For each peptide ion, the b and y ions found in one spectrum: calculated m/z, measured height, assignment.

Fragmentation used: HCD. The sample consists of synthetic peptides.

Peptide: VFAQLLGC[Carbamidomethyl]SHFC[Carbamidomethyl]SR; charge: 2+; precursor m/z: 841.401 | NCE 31
175.119 / 7.6 (y1)
247.144 / 43.5 (b2)
262.151 / 5.8 (y2)
318.181 / 15.0 (b3)
422.182 / 13.7 (y3)
446.240 / 15.4 (b4)
477.189 / 1.4 (y7²⁺)
505.700 / 5.0 (y8²⁺)
559.324 / 12.1 (b5)
562.242 / 7.2 (y9²⁺)
569.250 / 14.1 (y4)
618.784 / 7.3 (y10²⁺)
672.408 / 2.0 (b6)
682.814 / 3.9 (y11²⁺)
706.309 / 10.0 (y5)
718.332 / 11.3 (y12²⁺)
791.866 / 4.0 (y13²⁺)
793.341 / 18.1 (y6)
953.372 / 16.4 (y7)
1010.393 / 100.0 (y8)
1113.551 / 1.7 (b10)
1123.477 / 71.1 (y9)
1236.561 / 30.0 (y10)
1364.620 / 8.1 (y11)
1435.657 / 10.3 (y12)

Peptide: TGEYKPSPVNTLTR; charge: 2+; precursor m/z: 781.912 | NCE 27
159.076 / 3.2 (b2)
175.119 / 1.6 (y1)
276.167 / 0.7 (y2)
288.119 / 26.3 (b3)
389.251 / 0.4 (y3)
400.735 / 0.7 (y7²⁺)
451.182 / 19.9 (b4)
490.298 / 0.7 (y4)
492.777 / 2.3 (y9²⁺)
556.825 / 9.9 (y10²⁺)
579.277 / 8.2 (b5)
587.791 / 0.3 (b11²⁺)
604.341 / 0.8 (y5)
638.356 / 10.0 (y11²⁺)
676.330 / 1.6 (b6)
702.878 / 1.8 (y12²⁺)
731.388 / 1.6 (y13²⁺)
763.362 / 2.3 (b7)
800.462 / 5.6 (y7)
887.495 / 3.3 (y8)
959.483 / 0.6 (b9)
984.547 / 100.0 (y9)
1073.526 / 0.5 (b10)
1112.642 / 4.6 (y10)
1174.574 / 0.3 (b11)
1287.658 / 0.4 (b12)

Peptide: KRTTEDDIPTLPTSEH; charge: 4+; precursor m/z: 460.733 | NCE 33
156.077 / 100.0 (y1)
285.119 / 9.6 (y2)
285.203 / 0.9 (b2)
285.630 / 78.8 (y5²⁺)
308.674 / 0.8 (b5²⁺)
342.172 / 1.2 (y6²⁺)
366.188 / 3.2 (b6²⁺)
372.151 / 23.1 (y3)
386.531 / 0.6 (b10³⁺)
423.701 / 47.9 (b7²⁺)
473.199 / 27.9 (y4)
480.243 / 30.9 (b8²⁺)
487.299 / 0.5 (b4)
528.770 / 4.1 (b9²⁺)
570.252 / 51.3 (y5)
579.293 / 9.2 (b10²⁺)
616.341 / 2.4 (b5)
635.836 / 0.6 (b11²⁺)
683.336 / 1.6 (y6)
731.368 / 3.4 (b6)
784.384 / 0.5 (y7)
846.395 / 30.6 (b7)
959.479 / 20.6 (b8)
1157.580 / 1.6 (b10)

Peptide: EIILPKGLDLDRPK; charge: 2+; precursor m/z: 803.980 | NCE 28
147.113 / 1.5 (y1)
243.134 / 34.7 (b2)
244.166 / 4.9 (y2)
356.218 / 53.4 (b3)
400.267 / 15.2 (y3)
469.302 / 6.3 (b4)
569.833 / 43.2 (y10²⁺)
626.375 / 24.8 (y11²⁺)
628.378 / 12.0 (y5)
739.459 / 3.8 (y13²⁺)
743.405 / 4.8 (y6)
856.489 / 3.1 (y7)
913.510 / 13.8 (y8)
979.582 / 6.2 (b9)
1041.605 / 5.1 (y9)
1138.658 / 100.0 (y10)
1207.693 / 4.2 (b11)
1251.742 / 6.0 (y11)
1364.826 / 3.7 (y12)

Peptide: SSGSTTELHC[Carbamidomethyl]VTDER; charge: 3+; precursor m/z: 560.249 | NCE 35
175.071 / 25.4 (b2)
175.119 / 46.4 (y1)
232.093 / 2.3 (b3)
304.162 / 100.0 (y2)
419.188 / 3.1 (y3)
458.701 / 21.3 (y7²⁺)
515.243 / 18.3 (y8²⁺)
520.236 / 18.1 (y4)
521.220 / 2.3 (b6)
579.764 / 3.6 (y9²⁺)
619.305 / 20.6 (y5)
630.288 / 14.5 (y10²⁺)
630.780 / 8.8 (b12²⁺)
680.812 / 19.0 (y11²⁺)
724.328 / 7.6 (y12²⁺)
752.838 / 30.2 (y13²⁺)
779.335 / 58.8 (y6)
796.354 / 3.6 (y14²⁺)
916.394 / 60.8 (y7)
1029.478 / 23.9 (y8)
1158.521 / 10.3 (y9)
1259.568 / 7.3 (y10)

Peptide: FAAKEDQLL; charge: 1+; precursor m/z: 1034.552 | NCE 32
132.102 / 2.4 (y1)
219.113 / 54.9 (b2)
290.150 / 35.2 (b3)
373.245 / 2.8 (y3)
418.245 / 33.2 (b4)
547.287 / 100.0 (b5)
662.314 / 94.3 (b6)
745.409 / 50.0 (y6)
790.373 / 64.2 (b7)
816.446 / 36.5 (y7)
887.483 / 7.4 (y8)
903.457 / 69.5 (b8)

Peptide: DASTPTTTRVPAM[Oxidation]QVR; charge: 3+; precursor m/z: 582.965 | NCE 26
187.071 / 11.4 (b2)
274.103 / 3.6 (b3)
359.189 / 0.3 (y6²⁺)
375.151 / 2.1 (b4)
486.774 / 0.7 (y8²⁺)
537.298 / 1.5 (y9²⁺)
587.822 / 3.5 (y10²⁺)
638.346 / 4.9 (y11²⁺)
686.872 / 100.0 (y12²⁺)
717.371 / 1.7 (y6)
737.396 / 13.6 (y13²⁺)
780.912 / 28.5 (y14²⁺)
816.430 / 0.4 (y15²⁺)